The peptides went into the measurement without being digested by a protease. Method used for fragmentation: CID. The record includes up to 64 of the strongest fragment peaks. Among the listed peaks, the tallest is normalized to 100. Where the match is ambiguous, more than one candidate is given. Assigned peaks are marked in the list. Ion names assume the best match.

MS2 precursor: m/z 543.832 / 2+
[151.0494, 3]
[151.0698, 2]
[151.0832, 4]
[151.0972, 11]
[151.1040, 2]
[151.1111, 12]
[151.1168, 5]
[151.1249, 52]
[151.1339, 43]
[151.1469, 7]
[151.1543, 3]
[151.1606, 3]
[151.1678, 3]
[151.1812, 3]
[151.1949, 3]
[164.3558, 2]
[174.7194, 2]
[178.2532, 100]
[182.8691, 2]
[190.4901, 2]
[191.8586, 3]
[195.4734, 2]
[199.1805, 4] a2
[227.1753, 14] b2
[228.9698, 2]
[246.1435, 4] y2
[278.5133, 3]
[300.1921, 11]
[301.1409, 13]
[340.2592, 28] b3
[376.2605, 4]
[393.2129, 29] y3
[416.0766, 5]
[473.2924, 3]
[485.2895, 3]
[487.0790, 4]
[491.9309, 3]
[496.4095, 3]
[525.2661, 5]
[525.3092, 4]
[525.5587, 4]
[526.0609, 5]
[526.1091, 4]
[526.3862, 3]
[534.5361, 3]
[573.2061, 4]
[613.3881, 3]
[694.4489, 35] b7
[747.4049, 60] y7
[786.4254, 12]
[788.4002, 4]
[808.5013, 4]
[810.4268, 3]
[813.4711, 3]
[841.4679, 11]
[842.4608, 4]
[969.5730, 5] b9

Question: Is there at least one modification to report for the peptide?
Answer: No modification to report.

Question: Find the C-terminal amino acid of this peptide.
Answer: Valine (V).

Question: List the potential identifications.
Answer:
1. LLLPTGVFQV: 99%

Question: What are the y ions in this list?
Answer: y2, y3 and y7.

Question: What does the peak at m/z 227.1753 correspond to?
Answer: Peak m/z 227.1753 -> b2: the first 2 residues (LL), charge 1+.

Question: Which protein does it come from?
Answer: PHD finger protein 11 (PHF11, Q9UIL8), residues 27 to 36.